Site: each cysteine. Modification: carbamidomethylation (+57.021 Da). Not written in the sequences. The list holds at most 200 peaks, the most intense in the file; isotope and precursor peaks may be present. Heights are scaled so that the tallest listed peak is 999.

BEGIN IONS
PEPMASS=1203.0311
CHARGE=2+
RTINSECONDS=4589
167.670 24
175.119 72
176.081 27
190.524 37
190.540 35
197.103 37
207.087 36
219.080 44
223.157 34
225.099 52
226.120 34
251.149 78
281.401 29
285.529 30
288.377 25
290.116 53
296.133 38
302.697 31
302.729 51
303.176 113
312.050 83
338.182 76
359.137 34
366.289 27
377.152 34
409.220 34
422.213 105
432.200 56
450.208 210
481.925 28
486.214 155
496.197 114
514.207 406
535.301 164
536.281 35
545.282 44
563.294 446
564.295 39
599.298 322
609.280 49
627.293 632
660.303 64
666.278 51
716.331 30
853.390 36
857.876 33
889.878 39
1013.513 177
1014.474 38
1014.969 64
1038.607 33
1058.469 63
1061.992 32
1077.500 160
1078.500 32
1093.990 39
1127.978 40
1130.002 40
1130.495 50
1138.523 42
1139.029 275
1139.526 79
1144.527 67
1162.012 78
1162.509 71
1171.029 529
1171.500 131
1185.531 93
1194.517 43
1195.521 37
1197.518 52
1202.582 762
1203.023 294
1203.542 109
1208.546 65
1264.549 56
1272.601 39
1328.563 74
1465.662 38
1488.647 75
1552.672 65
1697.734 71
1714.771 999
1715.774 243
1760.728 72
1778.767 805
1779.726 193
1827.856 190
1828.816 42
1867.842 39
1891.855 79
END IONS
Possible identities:
* M(ox)AASHLPESEQMPSLNSM(ox)EQR, probability 99%
Elemental formula: C96H157N29O37S3
Mass error: +0.8 ppm
Matched intensity: 65%
Cleavages seen: 12 of 20
Organism: Caenorhabditis elegans
Precursor neutral mass: 2404.048 Da
Identified fragments:
y1: 175.119
b2: 219.080
b3-CH4SO: 226.120
b3: 290.116
internal ASH: 296.133
y2: 303.176
internal SHL: 338.182
b4-H2O: 359.137
b4: 377.152
internal ASHL: 409.220
b5-CH4SO: 450.208
a5: 486.214
b5-H2O: 496.197
b5: 514.207
b6-CH4SO: 563.294
b6-CH4SO M+1: 564.295
a6: 599.298
b6-H2O: 609.280
b6: 627.293
y5: 666.278
y6-CH4SO: 716.331
b8: 853.390
y15++: 889.878
y17++: 1014.969
y18++: 1058.469
y19-CH4SO++: 1061.992
y9: 1077.500
y9 M+1: 1078.500
y19++: 1093.990
prec-CH4SO++: 1171.029
prec-NH3++: 1194.517
b11: 1197.518
prec++: 1203.023
y10: 1208.546
y11-CH4SO: 1272.601
b12: 1328.563
y12: 1465.662
y13: 1552.672
y15-CH4SO: 1714.771
y15-CH4SO M+1: 1715.774
y15-H2O: 1760.728
y15: 1778.767
y16-CH4SO: 1827.856
y16: 1891.855

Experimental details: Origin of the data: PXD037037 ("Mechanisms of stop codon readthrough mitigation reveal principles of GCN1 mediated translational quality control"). The study covers Caenorhabditis elegans and Homo sapiens. The digestion used trypsin. MS instrument: Q Exactive HF | fragmentation: HCD.